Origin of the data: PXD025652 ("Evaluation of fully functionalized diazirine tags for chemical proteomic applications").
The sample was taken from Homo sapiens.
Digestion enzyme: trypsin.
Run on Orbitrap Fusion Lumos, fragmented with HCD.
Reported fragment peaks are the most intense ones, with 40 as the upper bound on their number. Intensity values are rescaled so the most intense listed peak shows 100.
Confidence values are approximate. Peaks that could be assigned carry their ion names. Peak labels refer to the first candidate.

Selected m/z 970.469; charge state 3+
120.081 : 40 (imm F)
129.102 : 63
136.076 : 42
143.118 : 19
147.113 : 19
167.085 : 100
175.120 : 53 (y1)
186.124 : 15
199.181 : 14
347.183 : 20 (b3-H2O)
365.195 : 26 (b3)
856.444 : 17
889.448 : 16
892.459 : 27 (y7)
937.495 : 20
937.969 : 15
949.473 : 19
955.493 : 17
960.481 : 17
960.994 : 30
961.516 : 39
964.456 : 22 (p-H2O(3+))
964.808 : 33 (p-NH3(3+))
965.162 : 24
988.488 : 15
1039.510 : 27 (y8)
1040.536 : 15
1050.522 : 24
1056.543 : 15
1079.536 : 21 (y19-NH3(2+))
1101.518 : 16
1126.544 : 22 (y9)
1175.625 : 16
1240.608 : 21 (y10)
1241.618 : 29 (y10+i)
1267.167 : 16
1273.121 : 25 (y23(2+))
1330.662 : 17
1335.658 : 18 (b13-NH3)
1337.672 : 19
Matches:
1) QVHPDTGISSKAMGIM[Oxidation]NSFVNDIFER	speculative
2) QVHPDTGISSKAM[Oxidation]GIMNSFVNDIFER	speculative
Precursor neutral mass: 2908.385 Da